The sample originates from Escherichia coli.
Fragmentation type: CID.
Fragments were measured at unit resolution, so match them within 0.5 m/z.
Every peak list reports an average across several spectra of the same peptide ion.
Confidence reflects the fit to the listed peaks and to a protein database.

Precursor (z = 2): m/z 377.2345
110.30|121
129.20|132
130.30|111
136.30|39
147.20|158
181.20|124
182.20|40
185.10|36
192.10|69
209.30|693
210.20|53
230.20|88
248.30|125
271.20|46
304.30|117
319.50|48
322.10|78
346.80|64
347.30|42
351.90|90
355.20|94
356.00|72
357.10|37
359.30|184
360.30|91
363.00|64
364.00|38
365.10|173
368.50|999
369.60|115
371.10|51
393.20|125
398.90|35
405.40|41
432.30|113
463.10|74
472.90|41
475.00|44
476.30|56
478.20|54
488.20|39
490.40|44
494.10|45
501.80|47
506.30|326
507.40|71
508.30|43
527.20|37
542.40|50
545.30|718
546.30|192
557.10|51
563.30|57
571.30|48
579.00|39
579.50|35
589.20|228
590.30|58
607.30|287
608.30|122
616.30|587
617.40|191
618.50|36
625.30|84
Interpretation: HALALTK (99%)
Modified residues: none; Molecular formula: C34H60N10O9; Explained intensity: 68%; Cleavages seen: 6 of 6; Source protein: Fumarate hydratase class II (fumC, P05042); Residues: 46-52; Protein's organism: Escherichia coli; Order taken from the database: none
Assigned peaks: y1-H2O = 129.20 | y1 = 147.20 | a2 = 181.20 | b2 = 209.30 | y2-H2O = 230.20 | y2 = 248.30 | b3-H2O or b6++ = 304.30 | b3 = 322.10 | precursor-H2O++ = 368.50 | b4 = 393.20 | y4 = 432.30 | b5-H2O = 488.20 | b5 = 506.30 | b5 13C = 507.40 | y5 = 545.30 | y5 13C = 546.30 | b6-H2O = 589.20 | b6-H2O 13C = 590.30 | b6 = 607.30 | b6 13C = 608.30 | y6 = 616.30 | y6 13C = 617.40